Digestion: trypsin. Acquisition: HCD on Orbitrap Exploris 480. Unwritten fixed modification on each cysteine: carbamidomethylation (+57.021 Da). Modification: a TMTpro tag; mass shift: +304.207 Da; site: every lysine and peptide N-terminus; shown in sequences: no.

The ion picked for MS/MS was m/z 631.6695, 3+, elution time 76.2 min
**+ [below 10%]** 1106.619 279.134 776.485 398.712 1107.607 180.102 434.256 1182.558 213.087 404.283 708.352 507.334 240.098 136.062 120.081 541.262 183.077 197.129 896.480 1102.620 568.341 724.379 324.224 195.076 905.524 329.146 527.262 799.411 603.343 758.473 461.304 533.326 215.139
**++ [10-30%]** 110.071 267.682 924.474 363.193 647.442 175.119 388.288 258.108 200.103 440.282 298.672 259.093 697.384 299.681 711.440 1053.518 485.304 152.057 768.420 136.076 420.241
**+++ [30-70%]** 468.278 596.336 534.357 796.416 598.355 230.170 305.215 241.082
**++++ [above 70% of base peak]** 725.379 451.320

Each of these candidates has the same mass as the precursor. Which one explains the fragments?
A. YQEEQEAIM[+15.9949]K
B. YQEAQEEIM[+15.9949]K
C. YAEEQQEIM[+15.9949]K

Best fit: B
Matched b and y fragment ions: 8 for A, 11 for B and 7 for C.

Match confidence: 99%
Annotation: 136.076 (Y immonium), 200.103 (int AQ), 240.098 (int QE-H2O), 241.082 (int EE-H2O), 258.108 (int QE), 259.093 (int EE), 267.682 (y2-CH4SO²⁺), 299.681 (y2²⁺), 305.215 (cleaved tag), 329.146 (int QEA), 440.282 (a1), 451.320 (y1), 468.278 (b1), 534.357 (y2-CH4SO), 568.341 (a2), 596.336 (b2), 598.355 (y2), 647.442 (y3-CH4SO), 697.384 (a3), 708.352 (b3-NH3), 711.440 (y3), 725.379 (b3), 768.420 (a4), 776.485 (y4-CH4SO), 796.416 (b4), 896.480 (a5), 905.524 (y5-CH4SO), 924.474 (b5), 1053.518 (b6), 1182.558 (b7)